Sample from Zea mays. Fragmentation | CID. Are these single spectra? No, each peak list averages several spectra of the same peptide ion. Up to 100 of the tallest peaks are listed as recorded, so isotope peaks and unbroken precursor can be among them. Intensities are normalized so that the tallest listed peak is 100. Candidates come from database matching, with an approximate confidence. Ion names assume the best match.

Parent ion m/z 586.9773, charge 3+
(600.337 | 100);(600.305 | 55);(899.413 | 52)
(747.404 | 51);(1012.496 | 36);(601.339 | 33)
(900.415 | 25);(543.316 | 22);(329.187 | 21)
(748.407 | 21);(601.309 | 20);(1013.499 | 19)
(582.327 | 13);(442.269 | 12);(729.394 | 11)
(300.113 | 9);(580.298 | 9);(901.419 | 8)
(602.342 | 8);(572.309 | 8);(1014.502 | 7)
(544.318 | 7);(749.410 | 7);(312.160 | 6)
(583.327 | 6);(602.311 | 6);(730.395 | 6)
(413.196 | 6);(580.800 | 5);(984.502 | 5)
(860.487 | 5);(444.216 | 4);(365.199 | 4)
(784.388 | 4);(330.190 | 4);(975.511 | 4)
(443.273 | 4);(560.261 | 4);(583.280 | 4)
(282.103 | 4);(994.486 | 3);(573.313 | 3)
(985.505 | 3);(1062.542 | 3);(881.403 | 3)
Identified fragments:
- int. PSD-H2O, 282.103
- int. PSD, 300.113
- y3-NH3, 312.160
- y3, 329.187
- y3 iso1, 330.190
- y7-H2O++, 365.199
- int. PSDL, 413.196
- y4, 442.269
- y4 iso1, 443.273
- b3, 444.216
- y5, 543.316
- y5 iso1, 544.318
- int. PSDLF, 560.261
- a5, 572.309
- a5 iso1, 573.313
- y6-H2O, 582.327
- b5-NH3, 583.280
- y6-H2O iso1, 583.327
- b5, 600.305
- y6, 600.337
- b5 iso1, 601.309
- y6 iso1, 601.339
- b5 iso2, 602.311
- y6 iso2, 602.342
- y7-H2O, 729.394
- y7-H2O iso1, 730.395
- y7, 747.404
- y7 iso1, 748.407
- y7 iso2, 749.410
- b7, 784.388
- y8, 860.487
- b8-H2O, 881.403
- b8, 899.413
- b8 iso1, 900.415
- b8 iso2, 901.419
- y9, 975.511
- a9, 984.502
- a9 iso1, 985.505
- b9-H2O, 994.486
- b9, 1012.496
- b9 iso1, 1013.499
- b9 iso2, 1014.502
- y10, 1062.542
Suggested sequence: KEWGVPSDLFGTLPGR (0.99)
Monoisotopic mass: 1757.9101 Da
Bond coverage: 10 of 15
Order taken from the database: K1-W3, G4-V5, P14-R16